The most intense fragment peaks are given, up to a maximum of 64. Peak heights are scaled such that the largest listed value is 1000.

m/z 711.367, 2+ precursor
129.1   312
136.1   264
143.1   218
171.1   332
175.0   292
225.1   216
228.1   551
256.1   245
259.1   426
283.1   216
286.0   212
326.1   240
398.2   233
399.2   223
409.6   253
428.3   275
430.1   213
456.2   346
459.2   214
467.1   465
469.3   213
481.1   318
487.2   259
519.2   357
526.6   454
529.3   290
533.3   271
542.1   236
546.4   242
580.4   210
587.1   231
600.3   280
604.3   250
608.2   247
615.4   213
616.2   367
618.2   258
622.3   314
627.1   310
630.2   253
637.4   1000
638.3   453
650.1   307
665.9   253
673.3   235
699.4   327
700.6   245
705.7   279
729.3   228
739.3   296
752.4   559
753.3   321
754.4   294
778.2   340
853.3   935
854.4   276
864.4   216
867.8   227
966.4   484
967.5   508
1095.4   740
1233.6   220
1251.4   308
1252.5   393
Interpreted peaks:
136.1  Y immonium
143.1  a(2)
171.1  b(2)
175.0  y(1)
228.1  b(3)
428.3  a(5)
456.2  b(5)
580.4  y(4)
637.4  y(5)
638.3  y(5) 13C
752.4  y(6)
753.3  y(6) 13C
853.3  y(7)
854.4  y(7) 13C
966.4  y(8)
1095.4  y(9)
1233.6  y(11)-H2O
1251.4  y(11)
Proposed peptides:
#1 AVGVELTN[Deamidated]GEIYR (prob. 95%)
Mods: deamidation on N8 | Formula: C62H100N16O22 | Intensity explained: 37% | Bonds covered: 9 of 12 | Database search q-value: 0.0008 | Protein match: prolycopene isomerase (Tery_2192, Q113A2) | Species: Trichodesmium erythraeum

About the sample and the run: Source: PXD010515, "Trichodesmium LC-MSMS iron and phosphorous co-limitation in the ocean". Species of origin: Trichodesmium erythraeum IMS101. Recorded for this sample: strain: IMS101. The protease used was trypsin. Instrument used: Orbitrap Fusion. Fragment m/z values are accurate only to about 0.5.